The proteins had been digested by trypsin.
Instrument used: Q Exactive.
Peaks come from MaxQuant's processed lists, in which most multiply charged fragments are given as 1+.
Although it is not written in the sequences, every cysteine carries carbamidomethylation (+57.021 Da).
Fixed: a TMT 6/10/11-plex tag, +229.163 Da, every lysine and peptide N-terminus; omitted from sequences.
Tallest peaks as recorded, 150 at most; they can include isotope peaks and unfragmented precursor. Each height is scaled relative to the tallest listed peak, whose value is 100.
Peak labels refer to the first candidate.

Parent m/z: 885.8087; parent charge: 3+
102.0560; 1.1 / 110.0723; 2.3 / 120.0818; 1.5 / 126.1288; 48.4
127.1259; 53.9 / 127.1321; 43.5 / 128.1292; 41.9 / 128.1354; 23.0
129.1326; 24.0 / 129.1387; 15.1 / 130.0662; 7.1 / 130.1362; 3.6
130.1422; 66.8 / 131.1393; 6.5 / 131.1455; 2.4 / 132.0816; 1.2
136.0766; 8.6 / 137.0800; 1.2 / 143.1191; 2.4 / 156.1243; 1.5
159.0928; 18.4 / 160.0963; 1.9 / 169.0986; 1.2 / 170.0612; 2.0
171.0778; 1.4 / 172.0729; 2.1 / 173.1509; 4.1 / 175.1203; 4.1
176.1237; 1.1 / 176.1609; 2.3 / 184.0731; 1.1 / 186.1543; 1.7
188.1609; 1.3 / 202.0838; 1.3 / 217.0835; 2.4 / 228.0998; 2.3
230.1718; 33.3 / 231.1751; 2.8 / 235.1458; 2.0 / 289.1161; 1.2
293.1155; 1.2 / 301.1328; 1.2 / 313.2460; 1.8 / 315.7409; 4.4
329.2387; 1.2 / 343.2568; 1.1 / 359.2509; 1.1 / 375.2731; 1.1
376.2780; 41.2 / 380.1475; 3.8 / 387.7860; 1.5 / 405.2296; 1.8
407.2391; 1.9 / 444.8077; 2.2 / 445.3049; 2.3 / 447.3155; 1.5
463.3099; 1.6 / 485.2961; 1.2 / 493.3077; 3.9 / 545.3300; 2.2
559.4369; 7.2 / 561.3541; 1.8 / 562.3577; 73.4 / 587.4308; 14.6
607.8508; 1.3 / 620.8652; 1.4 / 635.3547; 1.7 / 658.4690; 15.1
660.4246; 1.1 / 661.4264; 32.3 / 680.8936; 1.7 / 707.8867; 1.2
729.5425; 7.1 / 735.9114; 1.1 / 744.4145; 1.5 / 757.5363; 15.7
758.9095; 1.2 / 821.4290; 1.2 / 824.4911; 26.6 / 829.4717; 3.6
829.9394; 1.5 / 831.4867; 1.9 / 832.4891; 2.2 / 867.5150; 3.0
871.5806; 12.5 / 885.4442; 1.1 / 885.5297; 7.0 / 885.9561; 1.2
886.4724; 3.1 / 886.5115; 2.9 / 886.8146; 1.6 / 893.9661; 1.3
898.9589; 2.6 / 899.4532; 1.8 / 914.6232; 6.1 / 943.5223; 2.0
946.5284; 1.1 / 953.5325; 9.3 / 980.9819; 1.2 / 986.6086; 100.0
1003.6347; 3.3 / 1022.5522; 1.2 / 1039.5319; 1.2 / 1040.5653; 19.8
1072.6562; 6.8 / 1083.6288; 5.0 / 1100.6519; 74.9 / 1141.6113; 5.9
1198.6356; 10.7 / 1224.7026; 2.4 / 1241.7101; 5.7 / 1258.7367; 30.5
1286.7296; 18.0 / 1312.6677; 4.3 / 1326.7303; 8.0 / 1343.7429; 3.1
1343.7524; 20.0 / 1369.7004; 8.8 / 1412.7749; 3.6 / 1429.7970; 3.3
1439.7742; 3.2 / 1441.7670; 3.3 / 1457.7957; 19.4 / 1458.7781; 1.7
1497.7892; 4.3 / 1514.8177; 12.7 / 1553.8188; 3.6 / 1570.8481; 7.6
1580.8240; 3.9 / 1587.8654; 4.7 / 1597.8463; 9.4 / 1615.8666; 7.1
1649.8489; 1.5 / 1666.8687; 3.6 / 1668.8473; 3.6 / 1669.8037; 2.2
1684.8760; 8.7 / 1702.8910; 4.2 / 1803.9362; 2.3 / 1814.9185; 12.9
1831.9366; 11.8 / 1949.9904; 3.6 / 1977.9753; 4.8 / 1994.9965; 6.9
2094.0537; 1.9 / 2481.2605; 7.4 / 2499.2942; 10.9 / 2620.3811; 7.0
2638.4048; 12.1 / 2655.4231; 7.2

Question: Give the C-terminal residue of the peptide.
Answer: Lysine, symbol K.

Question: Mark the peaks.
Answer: 376.2780 y1, 562.3577 y2, 661.4264 y3, 824.4911 y4, 953.5325 y5, 1040.5653 y6, 1141.6113 y7, 1198.6356 y8, 1312.6677 y9, 1369.7004 y10, 587.4308 b1, 658.4690 b2, 757.5363 b3, 871.5806 b4, 986.6086 b5, 1100.6519 b6, 1286.7296 b7, 1343.7429 b8, 1457.7957 b9, 1514.8177 b10, 1615.8666 b11, 1702.8910 b12, 1831.9366 b13, 1994.9965 b14, 359.2509 y1-17, 545.3300 y2-17, 1022.5522 y6-18, 485.2961 b5-17^2+, 1083.6288 b6-17, 635.3547 b7-17^2+, 1326.7303 b8-17, 1439.7742 b9-18, 1497.7892 b10-17, 1597.8463 b11-18, 1684.8760 b12-18, 1814.9185 b13-17, 1977.9753 b14-17, 559.4369 a1, 729.5425 a3, 1072.6562 a6, 1258.7367 a7, 1429.7970 a9, 1587.8654 a11, 1803.9362 a13, 2655.4231 precursor, 172.0729 GN internal, 217.0835 SE internal, 293.1155 EY internal, 301.1328 NW internal, 380.1475 SEY internal, 102.0560 E immonium, 136.0766 Y immonium, 159.0928 W immonium, 230.1718 cleaved tag, 126.1288 reporter ion, 127.1259 reporter ion, 127.1321 reporter ion, 128.1292 reporter ion, 128.1354 reporter ion, 129.1326 reporter ion, 129.1387 reporter ion, 130.1362 reporter ion, 130.1422 reporter ion, 131.1393 reporter ion, 131.1455 reporter ion, 137.0800 Y immonium isotope, 160.0963 W immonium isotope, 231.1751 cleaved tag isotope

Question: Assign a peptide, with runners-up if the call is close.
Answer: KAVNDNWGNGTSEYVWK
Confidence: 0.99